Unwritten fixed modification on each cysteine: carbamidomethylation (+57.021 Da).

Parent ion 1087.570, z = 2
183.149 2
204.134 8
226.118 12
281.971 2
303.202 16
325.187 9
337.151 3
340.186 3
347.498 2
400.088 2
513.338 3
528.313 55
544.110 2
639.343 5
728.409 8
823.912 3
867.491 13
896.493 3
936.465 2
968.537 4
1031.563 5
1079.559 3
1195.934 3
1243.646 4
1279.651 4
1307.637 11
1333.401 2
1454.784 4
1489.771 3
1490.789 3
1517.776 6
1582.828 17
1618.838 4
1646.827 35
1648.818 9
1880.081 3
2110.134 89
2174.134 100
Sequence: YPRPTLPAYM[Oxidation]TPIEPQVGK (confidence 90%)
PTMs: oxidation on M10
Monoisotopic mass: 2173.1242 Da
Intensity explained: 66%
Bond coverage: 8 of 18
Source protein: Ammonia-monooxygenase subunit A (amoA, F4N9Y5)
Taxon: Nitrososphaera viennensis
Neutral mass: 2173.125 Da
Order taken from the database: Y1-L6, P7-A8, Y9-M10, P12-I13, P15-Q16, G18-K19
Annotation:
204.134,y2+
303.202,y3+
528.313,y5+
867.491,y8+
968.537,y9+
728.409,b6+
896.493,b8+
1307.637,b11+
1517.776,b13+
1646.827,b14+
823.912,b14++
936.465,b16++
639.343,y6-H2O+
1243.646,b11-CH4SO+
1582.828,b14-CH4SO+
1279.651,a11+
2174.134,p+
325.187,internal PQV
340.186,internal PIE

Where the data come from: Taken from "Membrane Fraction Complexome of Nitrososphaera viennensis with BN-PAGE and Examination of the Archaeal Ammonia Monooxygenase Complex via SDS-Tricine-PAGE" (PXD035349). Material from Nitrososphaera viennensis EN76 was analysed. enzyme=trypsin. Spectrometer: Q Exactive HF. Charge deconvolution was applied to those fragments whose charge was readable.